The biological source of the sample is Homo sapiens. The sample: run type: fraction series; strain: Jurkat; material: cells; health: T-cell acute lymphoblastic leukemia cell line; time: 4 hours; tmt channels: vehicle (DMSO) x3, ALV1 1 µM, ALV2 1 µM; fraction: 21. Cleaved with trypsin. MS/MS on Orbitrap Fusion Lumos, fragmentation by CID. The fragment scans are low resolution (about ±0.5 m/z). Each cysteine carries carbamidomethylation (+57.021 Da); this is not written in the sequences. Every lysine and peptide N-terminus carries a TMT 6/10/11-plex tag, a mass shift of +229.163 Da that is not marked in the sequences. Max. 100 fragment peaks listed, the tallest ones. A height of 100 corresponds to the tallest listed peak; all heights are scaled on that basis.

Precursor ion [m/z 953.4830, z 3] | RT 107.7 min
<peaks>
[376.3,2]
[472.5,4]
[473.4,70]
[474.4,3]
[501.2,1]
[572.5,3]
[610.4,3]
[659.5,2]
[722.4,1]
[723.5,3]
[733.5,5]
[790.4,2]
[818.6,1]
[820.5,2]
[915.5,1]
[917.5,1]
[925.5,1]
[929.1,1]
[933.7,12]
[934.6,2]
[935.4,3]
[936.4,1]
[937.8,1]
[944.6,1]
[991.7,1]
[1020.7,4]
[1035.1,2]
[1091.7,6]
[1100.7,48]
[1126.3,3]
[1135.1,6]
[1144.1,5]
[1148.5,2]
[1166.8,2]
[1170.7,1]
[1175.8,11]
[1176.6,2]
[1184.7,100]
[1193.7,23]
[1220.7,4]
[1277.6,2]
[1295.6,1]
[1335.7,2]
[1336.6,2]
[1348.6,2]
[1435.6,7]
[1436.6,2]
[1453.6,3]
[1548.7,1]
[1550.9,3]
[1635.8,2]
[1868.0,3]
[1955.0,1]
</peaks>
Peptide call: TTSTLSLSAEDSQSTESNMSVPK
ID confidence: near certain, 99%
Alternative assignments: none close
PTMs: only the fixed ones
Molecular formula: C112[13C]8H202N28[15N]2O47S
Explained intensity: 81%
Bonds covered: 13 of 22
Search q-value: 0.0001
Residues whose order the peaks leave open: T1-L5, S12-Q13, S14-E16, N18-M19, P22-K23
Matched peaks:
y2 473.4
y3 572.5
y4 659.5
y7 991.7
b5 733.5
b6 820.5
b7 933.7
b8 1020.7
b9 1091.7
b10 1220.7
b11 1335.7
b13 1550.9
b16 1868.0
b17 1955.0
b19(2+) 1100.7
b20(2+) 1144.1
b21(2+) 1193.7
b20-H2O(2+) 1135.1
b21-H2O(2+) 1184.7
y2 13C 474.4
b7 13C 934.6
b11 13C 1336.6